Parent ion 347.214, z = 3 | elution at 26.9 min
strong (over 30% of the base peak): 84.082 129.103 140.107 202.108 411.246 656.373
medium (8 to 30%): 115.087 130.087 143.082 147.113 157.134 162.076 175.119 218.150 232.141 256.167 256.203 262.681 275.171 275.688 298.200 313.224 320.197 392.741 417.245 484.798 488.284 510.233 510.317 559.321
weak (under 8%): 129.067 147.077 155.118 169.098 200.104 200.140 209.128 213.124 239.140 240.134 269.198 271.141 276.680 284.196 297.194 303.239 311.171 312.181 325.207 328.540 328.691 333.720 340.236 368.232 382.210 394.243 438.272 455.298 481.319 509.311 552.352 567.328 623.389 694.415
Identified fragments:
mz,ion
147.113,y1 +K
218.150,y2 +A
275.171,y3 +G
417.245,y5 +AA
209.128,y5++
488.284,y6 +A
559.321,y7 +A
656.373,y8 +P
328.691,y8++
392.741,y9++ +K
484.798,y10++ +K[Propionyl]
256.167,b2 +AK[Propionyl]
481.319,b4 +KP
552.352,b5 +A
276.680,b5++
623.389,b6 +A
694.415,b7 +A
129.103,y1-H2O
130.087,y1-NH3
200.140,y2-H2O
239.140,b2-NH3
200.104,int(AAG)
240.134,int(PAA)
271.141,int(AAAG)
297.194,int(KPA)
311.171,int(PAAA)
368.232,int(KPAA)
382.210,int(PAAAA)
84.082,imm. K-NH3
Sequence: AK[Propionyl]KPAAAAGAK
Posterior probability: 90%
Backbone bonds with an ion: 10 of 10
Protein match: Histone H1.4 (H1-4, P10412)
Protein positions: 158-168
Taxon: Homo sapiens

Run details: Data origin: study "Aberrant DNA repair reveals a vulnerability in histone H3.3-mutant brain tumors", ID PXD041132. The sample under study is from Homo sapiens. Sample details: strain: U2OS; material: cells (histone gel bands from total extract). Proteins were digested with trypsin. Fragmentation was carried out by HCD, with Q Exactive HF as the instrument.